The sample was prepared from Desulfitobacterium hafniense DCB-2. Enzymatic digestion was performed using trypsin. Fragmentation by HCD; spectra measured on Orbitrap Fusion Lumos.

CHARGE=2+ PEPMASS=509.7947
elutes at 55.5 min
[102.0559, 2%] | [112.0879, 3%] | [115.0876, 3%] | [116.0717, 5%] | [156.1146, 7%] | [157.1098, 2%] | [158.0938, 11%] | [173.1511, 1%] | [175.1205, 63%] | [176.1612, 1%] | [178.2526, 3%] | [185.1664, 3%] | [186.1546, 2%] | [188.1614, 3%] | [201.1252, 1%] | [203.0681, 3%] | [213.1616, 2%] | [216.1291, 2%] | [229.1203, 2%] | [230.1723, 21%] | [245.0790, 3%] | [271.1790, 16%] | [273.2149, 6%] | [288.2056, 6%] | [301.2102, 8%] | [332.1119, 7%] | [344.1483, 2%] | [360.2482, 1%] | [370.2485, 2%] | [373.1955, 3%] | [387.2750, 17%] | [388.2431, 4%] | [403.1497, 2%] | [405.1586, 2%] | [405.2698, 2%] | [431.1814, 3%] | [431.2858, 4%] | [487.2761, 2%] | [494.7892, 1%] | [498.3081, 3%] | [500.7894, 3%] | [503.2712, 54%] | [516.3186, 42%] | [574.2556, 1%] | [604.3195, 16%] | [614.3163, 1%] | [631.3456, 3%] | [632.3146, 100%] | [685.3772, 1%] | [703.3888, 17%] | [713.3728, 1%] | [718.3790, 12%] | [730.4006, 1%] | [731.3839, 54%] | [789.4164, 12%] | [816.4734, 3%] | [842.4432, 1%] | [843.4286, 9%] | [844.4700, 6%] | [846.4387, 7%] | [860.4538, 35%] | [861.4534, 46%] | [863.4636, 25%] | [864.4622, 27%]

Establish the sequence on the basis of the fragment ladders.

The precursor m/z of 509.7947 at charge 2+ translates to a neutral mass of 1017.575 Da.

y-ion ladder, read starting at the C-terminus, from H2O plus a proton (19.018):
y1 175.1205: +156.1027 = R
y2 288.2056: +113.0851 = L/I
y3 387.2750: +99.0694 = V
y4 516.3186: +129.0436 = E
y5 631.3456: +115.0270 = D
y6 718.3790: +87.0334 = S
Between the last y ion and the whole peptide (MH+): 300.20 = A with the terminal +229.16

b series, N-terminal residue first, counted from a proton (1.007):
b1 301.2102: +300.2029 = A with the terminal +229.16
b2 388.2431: +87.0329 = S
b3 503.2712: +115.0281 = D
b4 632.3146: +129.0434 = E
b5 731.3839: +99.0693 = V
b6 844.4700: +113.0861 = L/I
Beyond the last b ion, up to the whole peptide (MH+, less water): 156.10 = R

The match is the peptide [TMT6plex]-ASDEVIR. Its calculated mass is 1017.566 Da. Caveat: nothing in these steps tells L from I.

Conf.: 0.99
Fragment ions:
102.0559,imm. E
112.0879,imm. R-NH3
157.1098,y1-H2O
158.0938,y1-NH3
175.1205,y1
185.1664,internal VI-CO
201.1252,internal EV-CO
203.0681,internal SD
213.1616,internal VI
229.1203,internal EV
230.1723,intact tag
245.0790,internal DE
271.1790,y2-NH3
273.2149,a1
288.2056,y2
301.2102,b1
332.1119,internal SDE
344.1483,internal DEV
360.2482,a2
370.2485,y3-NH3
387.2750,y3
388.2431,b2
431.1814,internal SDEV
498.3081,y4-H2O
500.7894,precursor-H2O++
503.2712,b3
516.3186,y4
604.3195,a4
614.3163,y5-NH3
631.3456,y5
632.3146,b4
703.3888,a5
713.3728,b5-H2O
718.3790,y6
731.3839,b5
816.4734,a6
844.4700,b6